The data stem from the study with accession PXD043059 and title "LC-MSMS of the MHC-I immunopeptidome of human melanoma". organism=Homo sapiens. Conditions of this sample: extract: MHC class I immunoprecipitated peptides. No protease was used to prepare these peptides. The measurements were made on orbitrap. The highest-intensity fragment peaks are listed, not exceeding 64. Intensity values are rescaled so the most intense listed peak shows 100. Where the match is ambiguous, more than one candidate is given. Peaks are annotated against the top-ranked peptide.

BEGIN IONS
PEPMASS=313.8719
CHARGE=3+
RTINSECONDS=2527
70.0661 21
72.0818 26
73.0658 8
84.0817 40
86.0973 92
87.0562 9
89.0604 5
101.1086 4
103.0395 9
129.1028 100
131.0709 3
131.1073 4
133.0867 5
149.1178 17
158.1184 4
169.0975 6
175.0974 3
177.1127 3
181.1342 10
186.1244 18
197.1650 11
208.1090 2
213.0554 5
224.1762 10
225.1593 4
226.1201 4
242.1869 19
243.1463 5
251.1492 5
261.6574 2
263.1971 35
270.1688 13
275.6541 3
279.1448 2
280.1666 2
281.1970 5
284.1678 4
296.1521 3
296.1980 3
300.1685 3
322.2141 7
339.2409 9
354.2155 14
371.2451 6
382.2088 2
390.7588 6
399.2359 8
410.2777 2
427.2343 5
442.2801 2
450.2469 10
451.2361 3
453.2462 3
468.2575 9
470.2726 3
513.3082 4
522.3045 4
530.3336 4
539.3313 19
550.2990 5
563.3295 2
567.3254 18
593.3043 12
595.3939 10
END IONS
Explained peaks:
| m/z | ion |
|---|---|
| 530.3336 | y4 |
| 242.1869 | b2 |
| 339.2409 | b3 |
| 410.2777 | b4 |
| 399.2359 | y3-H2O |
| 513.3082 | y4-NH3 |
| 224.1762 | b2-H2O |
| 225.1593 | b2-NH3 |
| 322.2141 | b3-NH3 |
| 101.1086 | a1 |
| 470.2726 | internal ALRE |
| 567.3254 | internal PALRE |
| 70.0661 | imm(P) |
| 84.0817 | imm(K-NH3) |
| 86.0973 | imm(L/I) |
Peptide call: KIPALREL, probability 0.50; alternatively KLPAGKNVL, probability 0.10